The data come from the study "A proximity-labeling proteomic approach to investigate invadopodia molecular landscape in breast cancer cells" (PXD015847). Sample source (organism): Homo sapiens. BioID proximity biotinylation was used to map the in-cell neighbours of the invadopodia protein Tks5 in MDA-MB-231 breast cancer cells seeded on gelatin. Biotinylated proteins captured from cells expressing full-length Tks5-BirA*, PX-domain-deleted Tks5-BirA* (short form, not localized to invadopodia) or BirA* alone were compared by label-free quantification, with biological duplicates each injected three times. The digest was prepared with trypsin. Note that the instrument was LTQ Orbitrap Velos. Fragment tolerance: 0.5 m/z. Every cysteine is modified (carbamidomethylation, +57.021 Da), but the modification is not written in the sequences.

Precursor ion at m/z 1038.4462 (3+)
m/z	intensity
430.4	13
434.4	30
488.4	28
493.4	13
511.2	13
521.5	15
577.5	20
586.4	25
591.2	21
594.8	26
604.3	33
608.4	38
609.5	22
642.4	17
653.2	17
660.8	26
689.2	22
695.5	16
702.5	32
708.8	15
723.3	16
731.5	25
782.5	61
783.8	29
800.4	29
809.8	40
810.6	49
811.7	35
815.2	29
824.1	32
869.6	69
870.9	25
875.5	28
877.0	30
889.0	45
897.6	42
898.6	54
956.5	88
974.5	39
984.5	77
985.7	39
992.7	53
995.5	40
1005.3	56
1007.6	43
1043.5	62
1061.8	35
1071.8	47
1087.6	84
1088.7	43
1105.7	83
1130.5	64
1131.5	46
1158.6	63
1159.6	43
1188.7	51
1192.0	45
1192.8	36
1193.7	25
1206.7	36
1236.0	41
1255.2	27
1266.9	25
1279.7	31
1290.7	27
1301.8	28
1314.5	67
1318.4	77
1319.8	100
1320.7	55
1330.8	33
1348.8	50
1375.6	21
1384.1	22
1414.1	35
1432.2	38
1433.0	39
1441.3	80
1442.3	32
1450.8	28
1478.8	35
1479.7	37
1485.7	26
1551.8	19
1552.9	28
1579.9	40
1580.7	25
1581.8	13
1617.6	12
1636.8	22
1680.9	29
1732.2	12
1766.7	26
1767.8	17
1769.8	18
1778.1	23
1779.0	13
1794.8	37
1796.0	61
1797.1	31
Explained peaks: y4 434.4, y5 +S 521.5, y6 +S 608.4, y7 +S 695.5, y8 +S 782.5, y9 +S 869.6, y10 +S 956.5, y11 +S 1043.5, y12 +S[Formyl] 1158.6, y13 +C 1318.4, y14 +C 1478.8, y15 +T 1579.9, y16 +T 1680.9, y17 +N 1794.8, y19++ +TI 1005.3, y20++ +I 1061.8, y23++ +SSS 1192.0, b7 731.5, b10 +SSS 992.7, b12 +IT 1206.7, b13 +I 1319.8, b13++ 660.8, b17 1796.0, b27++ 1384.1, b8-H2O 800.4, y12 M+1 1159.6, b13 M+1 1320.7, y14 M+1 1479.7, y15 M+1 1580.7, b17 M+1 1797.1
Interpretation: NHSSASFSSSITINTTCCS[Formyl]SSSSSSSSLSK (prob. 30%) / NHSSASFSSSITINT[Formyl]TCCSSSSSSSSSLSK (prob. 10%) / NHSSASFSSSITINTTCCSS[Formyl]SSSSSSSLSK (prob. 10%) / NHSSASFSSSITINTTCCSSS[Formyl]SSSSSSLSK (prob. 5%)